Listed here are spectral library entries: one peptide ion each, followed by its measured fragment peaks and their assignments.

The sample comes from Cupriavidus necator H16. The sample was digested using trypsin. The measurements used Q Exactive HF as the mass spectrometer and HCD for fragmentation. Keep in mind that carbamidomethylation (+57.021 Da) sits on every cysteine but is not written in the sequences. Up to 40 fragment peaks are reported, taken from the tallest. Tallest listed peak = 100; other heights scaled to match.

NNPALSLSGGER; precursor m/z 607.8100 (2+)
84.081, 6
86.097, 25 (immonium L/I)
87.056, 18 (a1)
110.072, 5
129.102, 6
141.102, 18 (PA-28 internal)
143.118, 5
167.045, 6
169.097, 40 (PA internal)
175.119, 16 (y1)
184.072, 38
195.040, 15
201.098, 10 (a2)
201.123, 6 (LS internal)
209.913, 11
212.067, 36 (b2-17)
212.103, 5 (NP internal)
225.043, 5
229.093, 48 (b2)
239.095, 5
267.143, 7
282.181, 15 (PAL internal)
309.119, 19 (b3-17)
326.146, 14 (b3)
351.203, 6
363.130, 8
380.156, 25 (b4-17)
397.183, 14 (b4)
418.204, 16 (y4)
493.242, 6 (b5-17)
493.767, 52 (y10^2+)
505.237, 36 (y5)
599.296, 8 (p-17^2+)
618.321, 26 (y6)
705.353, 100 (y7)
769.394, 5
788.356, 6
818.437, 64 (y8)
889.474, 35 (y9)
986.527, 100 (y10)
P(correct): 99%

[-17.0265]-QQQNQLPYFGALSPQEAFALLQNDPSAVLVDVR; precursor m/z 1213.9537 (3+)
274.187, 33 (y2)
354.140, 9
355.162, 5 (PQE internal)
368.156, 17 (b3)
371.167, 6 (QQN internal)
389.214, 23 (y3)
482.199, 16 (b4)
488.282, 8 (y4)
499.225, 12 (QQNQ internal)
536.250, 8 (PYFGA internal)
593.231, 22 (b5-17)
601.366, 21 (y5)
610.257, 100 (b5)
649.334, 12 (PYFGAL internal)
678.320, 6
700.435, 7 (y6)
706.314, 11 (b6-17)
718.355, 5
723.341, 85 (b6)
736.365, 15
844.419, 6
955.557, 60 (y9)
1070.583, 17 (y10)
1091.581, 5 (y20^2+)
1161.557, 6
1184.627, 27 (y11)
1295.662, 9 (y12-17)
1308.625, 5
1312.685, 28 (y12)
1379.664, 8
1425.769, 24 (y13)
1459.259, 13 (y27^2+)
1492.746, 9
1538.856, 13 (y14)
1605.833, 6
1609.891, 12 (y15)
1756.959, 8 (y16)
1962.959, 6
2182.150, 14 (y20)
2269.183, 7 (y21)
P(correct): 99%

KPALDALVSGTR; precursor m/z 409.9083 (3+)
86.097, 100 (immonium L/I)
102.055, 4
110.072, 7
120.081, 7
129.102, 11
130.086, 3
136.076, 12
147.113, 6
169.134, 15
175.119, 13 (y1)
197.129, 6 (b4-17^2+)
199.181, 23
209.374, 6
215.139, 9
219.149, 3
227.175, 7
234.145, 4
243.134, 5
272.172, 3
333.188, 15 (y3)
397.208, 3 (PALD internal)
403.193, 3 (y4-17)
420.220, 67 (y4)
436.229, 6
468.246, 5 (PALDA internal)
501.279, 3 (y5-18)
501.777, 4
519.289, 31 (y5)
525.304, 6 (b5)
557.320, 11
571.321, 5
596.341, 33 (b6)
621.318, 9
631.381, 4
656.389, 4
681.428, 4 (a7)
709.425, 33 (b7)
720.385, 3
760.420, 10
889.462, 8
P(correct): 99%

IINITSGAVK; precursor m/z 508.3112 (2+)
72.081, 12 (immonium V)
74.061, 3 (immonium T)
84.045, 3
84.081, 3 (immonium K-17)
86.097, 100 (immonium L/I)
87.056, 2 (immonium N)
101.071, 2
102.055, 2
110.072, 4
120.081, 9
129.102, 6 (y1-18)
130.086, 2 (y1-17)
136.076, 2
147.113, 5 (y1)
175.119, 2
183.113, 1
185.165, 3
199.181, 67 (a2)
200.139, 7 (IN-28 internal)
209.776, 2
227.175, 18 (b2)
228.134, 8 (IN internal)
246.181, 3 (y2)
317.146, 2 (TSGA internal)
317.218, 2 (y3)
341.218, 10 (b3)
374.240, 4 (y4)
398.204, 1
416.214, 2 (NITS internal)
461.272, 7 (y5)
527.246, 2
544.272, 4
562.320, 21 (y6)
643.340, 2
658.386, 2
675.404, 9 (y7)
772.421, 2 (y8-17)
789.447, 41 (y8)
802.428, 2
902.530, 4 (y9)
P(correct): 99%

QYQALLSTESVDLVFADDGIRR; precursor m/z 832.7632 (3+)
175.119, 11 (y1)
246.124, 13
247.108, 25
251.166, 12 (y4^2+)
264.134, 30 (a2)
274.119, 15 (b2-18)
275.103, 10 (b2-17)
292.129, 20 (b2)
308.680, 8 (y5^2+)
313.187, 5 (QAL internal)
402.178, 12 (b3-18)
403.161, 64 (b3-17)
420.188, 13 (b3)
473.214, 10 (b4-18)
474.198, 47 (b4-17)
491.224, 6 (b4)
501.326, 27 (y4)
581.323, 23 (y10^2+)
586.298, 9 (b5-18)
587.282, 11 (b5-17)
616.353, 18 (y5)
699.383, 5 (b6-18)
729.717, 5
731.885, 11 (y13^2+)
796.408, 10 (y14^2+)
821.086, 6
826.759, 49 (p-18^3+)
846.932, 27 (y15^2+)
881.943, 5 (y16-17^2+)
890.448, 98 (y16^2+)
932.461, 6 (y8-17)
937.985, 6 (y17-18^2+)
946.990, 100 (y17^2+)
1003.532, 55 (y18^2+)
1039.051, 56 (y19^2+)
1094.073, 5 (y20-18^2+)
1094.570, 18 (y20-17^2+)
1103.079, 41 (y20^2+)
1161.641, 7 (y10)
1184.612, 6 (y21^2+)
P(correct): 99%